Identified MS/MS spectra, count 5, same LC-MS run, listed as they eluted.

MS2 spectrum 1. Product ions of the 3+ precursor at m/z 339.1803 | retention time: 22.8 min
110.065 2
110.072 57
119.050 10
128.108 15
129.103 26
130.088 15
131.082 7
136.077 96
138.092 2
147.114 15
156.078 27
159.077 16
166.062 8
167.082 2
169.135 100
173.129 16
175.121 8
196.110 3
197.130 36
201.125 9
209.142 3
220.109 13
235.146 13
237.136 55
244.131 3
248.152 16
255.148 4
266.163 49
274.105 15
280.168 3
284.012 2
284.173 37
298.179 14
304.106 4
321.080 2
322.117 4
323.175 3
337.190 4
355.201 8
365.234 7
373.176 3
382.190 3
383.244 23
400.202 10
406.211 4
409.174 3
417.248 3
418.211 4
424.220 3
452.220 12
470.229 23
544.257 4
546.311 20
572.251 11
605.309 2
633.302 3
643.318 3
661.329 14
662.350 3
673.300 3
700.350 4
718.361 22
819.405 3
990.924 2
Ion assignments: 147.114 y1, 284.173 y2, 383.244 y3, 546.311 y4, 661.329 y5, 718.361 y6, 819.405 y7, 197.130 b2, 298.179 b3, 355.201 b4, 470.229 b5, 129.103 y1-H2O, 130.088 y1-NH3, 266.163 y2-H2O, 365.234 y3-H2O, 643.318 y5-H2O, 700.350 y6-H2O, 280.168 b3-H2O, 337.190 b4-H2O, 452.220 b5-H2O, 169.135 a2, 131.082 int TG-CO, 159.077 int TG, 173.129 int VT-CO, 201.125 int VT, 209.142 int VH-CO, 237.136 int VH, 274.105 int TGD, 373.176 int VTGD, 400.202 int YVH, 110.072 imm. H, 136.077 imm. Y
Possible identities: {"PVTGDYVHK": "near certain, 99%"}
Formula: C46H70N12O14; From protein: V-type proton ATPase 116 kDa subunit a 1 (ATP6V0A1, Q93050); Neutral mass: 1014.519 Da; Order not shown by the fragments: P1-V2

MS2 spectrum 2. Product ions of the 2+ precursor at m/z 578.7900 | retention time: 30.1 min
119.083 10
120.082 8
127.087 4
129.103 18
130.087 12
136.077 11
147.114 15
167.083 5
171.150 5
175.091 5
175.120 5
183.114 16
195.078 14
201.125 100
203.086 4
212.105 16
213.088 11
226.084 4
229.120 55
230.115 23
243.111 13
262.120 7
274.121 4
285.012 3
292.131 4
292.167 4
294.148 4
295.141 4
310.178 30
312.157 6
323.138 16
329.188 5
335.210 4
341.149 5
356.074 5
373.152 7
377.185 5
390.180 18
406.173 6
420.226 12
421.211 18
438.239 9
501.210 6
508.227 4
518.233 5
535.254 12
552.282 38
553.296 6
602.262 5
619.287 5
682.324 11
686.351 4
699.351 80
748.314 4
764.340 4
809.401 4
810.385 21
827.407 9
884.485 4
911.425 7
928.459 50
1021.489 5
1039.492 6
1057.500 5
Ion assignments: 147.114 y1, 310.178 y2, 438.239 y3, 552.282 y4, 699.351 y5, 827.407 y6, 928.459 y7, 1057.500 y8, 229.120 b2, 129.103 y1-H2O, 130.087 y1-NH3, 292.167 y2-H2O, 420.226 y3-H2O, 421.211 y3-NH3, 535.254 y4-NH3, 682.324 y5-NH3, 810.385 y6-NH3, 911.425 y7-NH3, 1039.492 y8-H2O, 312.157 b3-H2O, 201.125 a2, 212.105 int TQ-H2O, 230.115 int TQ, 243.111 int NQ, 262.120 int FN, 292.131 int QY, 377.185 int TQF, 390.180 int QFN, 406.173 int NQY, 120.082 imm. F, 136.077 imm. Y
Possible identities: {"VETQFNQYK": "near certain, 99%"}
Formula: C52H77N13O17; From protein: Mucin-1 (MUC1, P15941); Neutral mass: 1155.565 Da; Order not shown by the fragments: none

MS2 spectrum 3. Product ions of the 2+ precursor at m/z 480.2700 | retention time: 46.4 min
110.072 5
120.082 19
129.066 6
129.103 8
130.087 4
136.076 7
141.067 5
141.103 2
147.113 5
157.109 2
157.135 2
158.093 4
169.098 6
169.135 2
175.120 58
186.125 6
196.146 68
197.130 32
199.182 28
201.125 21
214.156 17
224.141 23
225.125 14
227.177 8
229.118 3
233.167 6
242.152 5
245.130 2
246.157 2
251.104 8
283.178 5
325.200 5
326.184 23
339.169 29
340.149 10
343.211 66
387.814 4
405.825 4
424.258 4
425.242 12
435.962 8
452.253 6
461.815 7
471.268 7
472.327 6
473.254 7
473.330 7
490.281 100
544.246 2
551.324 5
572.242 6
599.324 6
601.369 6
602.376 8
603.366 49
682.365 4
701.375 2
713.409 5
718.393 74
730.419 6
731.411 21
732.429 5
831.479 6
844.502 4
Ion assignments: 175.120 y1, 246.157 y2, 343.211 y3, 490.281 y4, 603.366 y5, 718.393 y6, 831.479 y7, 242.152 b2, 157.109 y1-H2O, 158.093 y1-NH3, 325.200 y3-H2O, 326.184 y3-NH3, 473.254 y4-NH3, 224.141 b2-H2O, 225.125 b2-NH3, 339.169 b3-H2O, 340.149 b3-NH3, 452.253 b4-H2O, 599.324 b5-H2O, 214.156 a2, 471.268 p-H2O(2+), 141.103 int PA-CO, 169.098 int PA, 201.125 int LD-CO, 229.118 int LD, 245.130 int FP, 120.082 imm. F
Possible identities: {"QLDIFPAR": "near certain, 99%"}
Formula: C44H70N12O12; From protein: Mucin-1 (MUC1, P15941); Neutral mass: 958.525 Da; Order not shown by the fragments: none

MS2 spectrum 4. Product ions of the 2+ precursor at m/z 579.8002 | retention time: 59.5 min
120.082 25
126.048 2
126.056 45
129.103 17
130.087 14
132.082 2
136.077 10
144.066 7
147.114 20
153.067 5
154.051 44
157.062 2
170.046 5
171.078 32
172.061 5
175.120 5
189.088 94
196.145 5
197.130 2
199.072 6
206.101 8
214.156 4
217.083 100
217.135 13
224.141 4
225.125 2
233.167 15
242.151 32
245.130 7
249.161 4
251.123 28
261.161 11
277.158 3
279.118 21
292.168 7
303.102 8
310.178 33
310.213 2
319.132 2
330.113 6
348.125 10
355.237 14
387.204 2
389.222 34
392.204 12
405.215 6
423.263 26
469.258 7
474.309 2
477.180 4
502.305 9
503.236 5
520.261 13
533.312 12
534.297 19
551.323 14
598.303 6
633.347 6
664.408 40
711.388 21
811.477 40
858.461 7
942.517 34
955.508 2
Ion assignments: 147.114 y1, 310.178 y2, 423.263 y3, 551.323 y4, 664.408 y5, 811.477 y6, 942.517 y7, 217.083 b2, 348.125 b3, 129.103 y1-H2O, 130.087 y1-NH3, 292.168 y2-H2O, 533.312 y4-H2O, 534.297 y4-NH3, 199.072 b2-H2O, 330.113 b3-H2O, 477.180 b4-H2O, 189.088 a2, 214.156 int LQ-CO, 233.167 int FL-CO, 242.151 int LQ, 249.161 int IY-CO, 251.123 int MF-CO, 261.161 int FL, 277.158 int IY, 279.118 int MF, 355.237 int LQI, 389.222 int FLQ, 392.204 int MFL, 405.215 int QIY, 502.305 int FLQI, 520.261 int MFLQ, 120.082 imm. F, 136.077 imm. Y
Possible identities: {"SEMFLQIYK": "near certain, 99%"}
Formula: C54H83N11O15S; From protein: Mucin-1 (MUC1, P15941); Neutral mass: 1157.586 Da; Order not shown by the fragments: S1-E2

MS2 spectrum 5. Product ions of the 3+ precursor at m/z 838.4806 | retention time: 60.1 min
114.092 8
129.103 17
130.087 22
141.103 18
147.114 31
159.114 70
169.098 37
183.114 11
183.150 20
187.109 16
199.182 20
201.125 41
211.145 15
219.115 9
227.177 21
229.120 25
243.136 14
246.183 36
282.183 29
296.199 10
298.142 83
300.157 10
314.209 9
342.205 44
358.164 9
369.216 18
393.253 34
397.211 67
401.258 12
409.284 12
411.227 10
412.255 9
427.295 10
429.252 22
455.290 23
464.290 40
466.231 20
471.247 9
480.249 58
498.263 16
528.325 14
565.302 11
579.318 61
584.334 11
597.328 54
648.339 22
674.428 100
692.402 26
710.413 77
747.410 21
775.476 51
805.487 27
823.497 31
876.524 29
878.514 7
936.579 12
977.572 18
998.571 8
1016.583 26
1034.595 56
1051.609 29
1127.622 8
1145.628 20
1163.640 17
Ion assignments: 147.114 y1, 246.183 y2, 393.253 y3, 464.290 y4, 674.428 y6, 775.476 y7, 876.524 y8, 977.572 y9, 1034.595 y10, 1163.640 y11, 187.109 b2, 129.103 y1-H2O, 130.087 y1-NH3, 1016.583 y10-H2O, 1145.628 y11-H2O, 169.098 b2-H2O, 466.231 b5-H2O, 565.302 b6-H2O, 159.114 a2, 282.183 int PIA, 296.199 int TVI-H2O, 298.142 int PAE, 300.157 int AEV, 314.209 int TVI, 342.205 int LLD, 358.164 int DIE, 397.211 int VPAE, 427.295 int TVIL, 429.252 int PIAF, 455.290 int ILLD, 471.247 int LDIE, 528.325 int PIAFV, 597.328 int PAEVTV
Possible identities: {"SVPAEVTVILLDIEGTTTPIAFVK": "very likely, 90%"}
Formula: C116H193N25O36; From protein: Enolase-phosphatase E1 (ENOPH1, Q9UHY7); Neutral mass: 2512.420 Da; Order not shown by the fragments: S1-V2, P3-I13, P19-I20

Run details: The sample derives from Homo sapiens. The data were collected using HCD fragmentation.